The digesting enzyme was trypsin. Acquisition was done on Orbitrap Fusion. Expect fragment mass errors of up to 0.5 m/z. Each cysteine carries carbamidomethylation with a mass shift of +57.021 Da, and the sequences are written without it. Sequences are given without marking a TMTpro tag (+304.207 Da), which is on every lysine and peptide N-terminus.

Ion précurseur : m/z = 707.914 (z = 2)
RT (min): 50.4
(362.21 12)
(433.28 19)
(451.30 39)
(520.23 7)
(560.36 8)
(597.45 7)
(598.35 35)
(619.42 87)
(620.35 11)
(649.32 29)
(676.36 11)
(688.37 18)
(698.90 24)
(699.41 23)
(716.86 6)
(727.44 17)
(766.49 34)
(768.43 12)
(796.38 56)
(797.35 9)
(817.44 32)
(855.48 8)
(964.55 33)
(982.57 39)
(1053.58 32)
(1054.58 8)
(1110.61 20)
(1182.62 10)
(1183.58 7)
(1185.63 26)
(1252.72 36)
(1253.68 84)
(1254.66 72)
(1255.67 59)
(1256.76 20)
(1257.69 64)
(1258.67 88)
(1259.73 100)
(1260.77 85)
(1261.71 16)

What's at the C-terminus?
Lysine, written K.

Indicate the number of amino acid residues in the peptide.
7 residues.

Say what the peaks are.
619.42: y3
796.38: b4
982.57: y6
451.30: y1
766.49: y4
964.55: b6
649.32: b3
698.90: precursor-H2O^2
433.28: b1
768.43: a4
620.35: y3 isotope
797.35: b4 isotope
520.23: b2

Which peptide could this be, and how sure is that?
{"QSEFPAK": "strong, 85%"}